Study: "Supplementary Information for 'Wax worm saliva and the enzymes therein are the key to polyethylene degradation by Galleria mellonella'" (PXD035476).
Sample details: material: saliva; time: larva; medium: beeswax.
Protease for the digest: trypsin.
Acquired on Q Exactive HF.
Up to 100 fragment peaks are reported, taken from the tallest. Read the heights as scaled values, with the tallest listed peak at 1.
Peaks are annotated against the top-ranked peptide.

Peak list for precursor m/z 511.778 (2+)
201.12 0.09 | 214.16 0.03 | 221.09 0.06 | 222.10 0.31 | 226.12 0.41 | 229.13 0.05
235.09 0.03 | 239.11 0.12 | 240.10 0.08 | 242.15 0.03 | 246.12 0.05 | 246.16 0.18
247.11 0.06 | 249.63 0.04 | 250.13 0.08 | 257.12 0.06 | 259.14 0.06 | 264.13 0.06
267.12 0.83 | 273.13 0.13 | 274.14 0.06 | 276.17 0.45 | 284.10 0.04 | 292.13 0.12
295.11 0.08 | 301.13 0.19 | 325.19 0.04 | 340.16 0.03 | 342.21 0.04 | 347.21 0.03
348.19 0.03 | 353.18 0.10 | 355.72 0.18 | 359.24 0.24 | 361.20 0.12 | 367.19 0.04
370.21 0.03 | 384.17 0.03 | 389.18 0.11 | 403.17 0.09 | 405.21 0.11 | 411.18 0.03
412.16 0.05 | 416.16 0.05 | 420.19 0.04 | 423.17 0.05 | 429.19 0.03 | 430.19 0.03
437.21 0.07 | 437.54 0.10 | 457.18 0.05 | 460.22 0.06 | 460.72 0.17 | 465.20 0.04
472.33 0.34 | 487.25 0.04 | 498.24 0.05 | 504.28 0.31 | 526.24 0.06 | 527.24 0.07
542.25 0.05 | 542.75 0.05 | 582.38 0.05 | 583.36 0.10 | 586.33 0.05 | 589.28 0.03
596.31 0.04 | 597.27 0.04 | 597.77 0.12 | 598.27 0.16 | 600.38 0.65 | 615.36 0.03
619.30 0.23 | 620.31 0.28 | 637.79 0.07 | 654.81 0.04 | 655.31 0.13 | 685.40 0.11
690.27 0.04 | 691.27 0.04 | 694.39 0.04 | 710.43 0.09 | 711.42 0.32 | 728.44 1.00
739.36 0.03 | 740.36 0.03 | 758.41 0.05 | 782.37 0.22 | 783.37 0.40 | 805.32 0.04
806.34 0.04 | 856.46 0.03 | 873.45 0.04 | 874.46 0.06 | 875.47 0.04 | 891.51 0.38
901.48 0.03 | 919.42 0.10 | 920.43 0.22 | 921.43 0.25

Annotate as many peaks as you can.
  246.16 y2 +AR
  359.24 y3 +L
  472.33 y4 +I
  600.38 y5 +Q
  728.44 y6 +Q
  891.51 y7 +Y
  295.11 b2 +MY
  423.17 b3 +Q
  229.13 y2-NH3
  342.21 y3-NH3
  583.36 y5-NH3
  711.42 y6-NH3
  267.12 a2
  370.21 internal QQI
  420.19 internal YQQ

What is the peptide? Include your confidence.
MYQQILAR
Reliability: 99%

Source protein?
Basic juvenile hormone-suppressible protein 2-like (LOC113516016, A0A6J1WMG8), residues 265 to 272.

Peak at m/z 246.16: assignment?
The peak at m/z 246.16 is y2: the last 2 residues (AR), charge 1+.

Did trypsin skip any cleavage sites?
No, none.

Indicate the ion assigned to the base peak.
m/z 728.44 corresponds to y6, i.e. the last 6 residues (QQILAR), charge 1+.